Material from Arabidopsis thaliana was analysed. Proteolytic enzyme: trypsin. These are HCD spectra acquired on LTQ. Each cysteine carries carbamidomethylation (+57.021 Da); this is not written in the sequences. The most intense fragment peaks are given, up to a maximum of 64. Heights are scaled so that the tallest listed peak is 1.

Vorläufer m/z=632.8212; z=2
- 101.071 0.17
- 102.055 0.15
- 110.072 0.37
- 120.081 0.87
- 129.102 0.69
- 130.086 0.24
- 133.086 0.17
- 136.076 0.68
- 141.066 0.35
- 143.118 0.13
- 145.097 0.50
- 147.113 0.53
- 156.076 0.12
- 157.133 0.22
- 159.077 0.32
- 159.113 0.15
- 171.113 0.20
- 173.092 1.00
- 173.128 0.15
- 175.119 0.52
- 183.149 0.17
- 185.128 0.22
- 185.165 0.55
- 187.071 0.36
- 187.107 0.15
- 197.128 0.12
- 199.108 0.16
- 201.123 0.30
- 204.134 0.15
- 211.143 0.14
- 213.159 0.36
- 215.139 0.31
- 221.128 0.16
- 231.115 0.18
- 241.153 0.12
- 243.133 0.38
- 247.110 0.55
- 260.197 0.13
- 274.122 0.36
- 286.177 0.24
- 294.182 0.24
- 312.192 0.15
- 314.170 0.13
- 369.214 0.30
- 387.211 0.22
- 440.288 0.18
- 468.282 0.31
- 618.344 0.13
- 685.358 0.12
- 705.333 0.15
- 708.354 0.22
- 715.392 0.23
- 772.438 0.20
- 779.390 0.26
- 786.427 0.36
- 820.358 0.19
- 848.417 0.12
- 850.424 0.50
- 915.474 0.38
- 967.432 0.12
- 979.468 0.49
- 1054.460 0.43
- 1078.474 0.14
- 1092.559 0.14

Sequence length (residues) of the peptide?
11 residues.

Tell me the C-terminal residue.
It is arginine (R).

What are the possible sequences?
TAIEAACM[+15.9949]LLR
Certainty: firm

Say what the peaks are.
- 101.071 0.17 [?]
- 102.055 0.15 [imm E]
- 110.072 0.37 [?]
- 120.081 0.87 [?]
- 129.102 0.69 [?]
- 130.086 0.24 [?]
- 133.086 0.17 [?]
- 136.076 0.68 [?]
- 141.066 0.35 [?]
- 143.118 0.13 [?]
- 145.097 0.50 [a2]
- 147.113 0.53 [?]
- 156.076 0.12 [?]
- 157.133 0.22 [?]
- 159.077 0.32 [?]
- 159.113 0.15 [?]
- 171.113 0.20 [?]
- 173.092 1.00 [b2]
- 173.128 0.15 [?]
- 175.119 0.52 [y1]
- 183.149 0.17 [?]
- 185.128 0.22 [?]
- 185.165 0.55 [?]
- 187.071 0.36 [?]
- 187.107 0.15 [?]
- 197.128 0.12 [?]
- 199.108 0.16 [?]
- 201.123 0.30 [?]
- 204.134 0.15 [?]
- 211.143 0.14 [?]
- 213.159 0.36 [?]
- 215.139 0.31 [?]
- 221.128 0.16 [?]
- 231.115 0.18 [?]
- 241.153 0.12 [?]
- 243.133 0.38 [?]
- 247.110 0.55 [?]
- 260.197 0.13 [?]
- 274.122 0.36 [?]
- 286.177 0.24 [b3]
- 294.182 0.24 [?]
- 312.192 0.15 [?]
- 314.170 0.13 [AIE internal]
- 369.214 0.30 [?]
- 387.211 0.22 [?]
- 440.288 0.18 [?]
- 468.282 0.31 [?]
- 618.344 0.13 [?]
- 685.358 0.12 [?]
- 705.333 0.15 [?]
- 708.354 0.22 [y5]
- 715.392 0.23 [y6-CH4SO]
- 772.438 0.20 [?]
- 779.390 0.26 [y6]
- 786.427 0.36 [y7-CH4SO]
- 820.358 0.19 [?]
- 848.417 0.12 [?]
- 850.424 0.50 [y7]
- 915.474 0.38 [y8-CH4SO]
- 967.432 0.12 [?]
- 979.468 0.49 [y8]
- 1054.460 0.43 [?]
- 1078.474 0.14 [?]
- 1092.559 0.14 [y9]

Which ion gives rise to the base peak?
Ion: b2. m/z: 173.092. Corresponds to the first 2 residues (TA), charge 1+.

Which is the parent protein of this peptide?
T-complex protein 1 subunit gamma (CCT3, Q84WV1), residues 508 to 518; number of other genes with the same peptide: 1.